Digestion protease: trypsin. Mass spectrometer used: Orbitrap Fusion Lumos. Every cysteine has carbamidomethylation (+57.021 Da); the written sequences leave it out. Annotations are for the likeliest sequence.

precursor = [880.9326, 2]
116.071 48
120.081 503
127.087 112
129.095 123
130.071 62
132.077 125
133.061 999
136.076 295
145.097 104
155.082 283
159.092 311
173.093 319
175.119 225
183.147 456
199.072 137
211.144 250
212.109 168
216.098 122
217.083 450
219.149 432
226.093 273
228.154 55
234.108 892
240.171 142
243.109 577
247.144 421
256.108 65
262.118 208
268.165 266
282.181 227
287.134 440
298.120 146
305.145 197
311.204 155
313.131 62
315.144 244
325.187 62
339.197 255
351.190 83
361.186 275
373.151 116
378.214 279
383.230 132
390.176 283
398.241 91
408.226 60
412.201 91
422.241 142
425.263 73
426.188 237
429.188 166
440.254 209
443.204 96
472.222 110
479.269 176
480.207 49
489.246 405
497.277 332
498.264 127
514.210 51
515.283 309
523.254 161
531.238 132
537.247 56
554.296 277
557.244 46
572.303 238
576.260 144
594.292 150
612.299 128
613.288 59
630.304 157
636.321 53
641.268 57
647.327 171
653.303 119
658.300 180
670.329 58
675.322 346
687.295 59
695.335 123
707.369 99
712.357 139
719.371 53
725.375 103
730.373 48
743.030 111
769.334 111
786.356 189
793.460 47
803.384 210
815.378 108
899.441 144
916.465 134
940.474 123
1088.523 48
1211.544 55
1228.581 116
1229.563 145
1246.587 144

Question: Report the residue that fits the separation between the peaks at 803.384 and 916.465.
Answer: Difference 113.081, in line with leucine or isoleucine (L/I) (residue mass 113.084).

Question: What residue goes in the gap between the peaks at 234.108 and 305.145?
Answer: The separation is 71.037, consistent with alanine (A) at residue mass 71.037.

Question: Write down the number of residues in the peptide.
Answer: Residues: 16.

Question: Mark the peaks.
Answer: y1 = 133.061 | y2 = 234.108 | y3 = 305.145 | y5 = 515.283 | y6 = 572.303 | y8 = 730.373 | b2 = 247.144 | b3 = 361.186 | b4 = 489.246 | b5 = 675.322 | b6 = 803.384 | b7 = 916.465 | b9 = 1088.523 | b11 = 1246.587 | y2-H2O = 216.098 | y2-NH3 = 217.083 | y3-H2O = 287.134 | y5-H2O = 497.277 | y6-H2O = 554.296 | y8-H2O = 712.357 | y10-H2O = 940.474 | b4-NH3 = 472.222 | b5-NH3 = 658.300 | b6-NH3 = 786.356 | b7-NH3 = 899.441 | b11-H2O = 1228.581 | b11-NH3 = 1229.563 | a2 = 219.149 | a5 = 647.327 | internal-GP-CO = 127.087 | internal-AT-CO = 145.097 | internal-GP = 155.082 | internal-AT = 173.093 | internal-PL = 211.144 | internal-NQ = 243.109 | internal-FN = 262.118 | internal-GPL = 268.165 | internal-PLA = 282.181 | internal-QW = 315.144 | internal-PLAT = 383.230 | internal-FNQ = 390.176 | internal-NQW = 429.188 | internal-QWQ = 443.204 | internal-NQWQ = 557.244 | internal-FNQW = 576.260 | imm(F) = 120.081 | imm(W) = 159.092

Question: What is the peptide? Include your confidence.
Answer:
1. VFNQWQLDGTGPLATN (confident)

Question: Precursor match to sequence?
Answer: Calc. m/z 880.9338, error -1.3 ppm.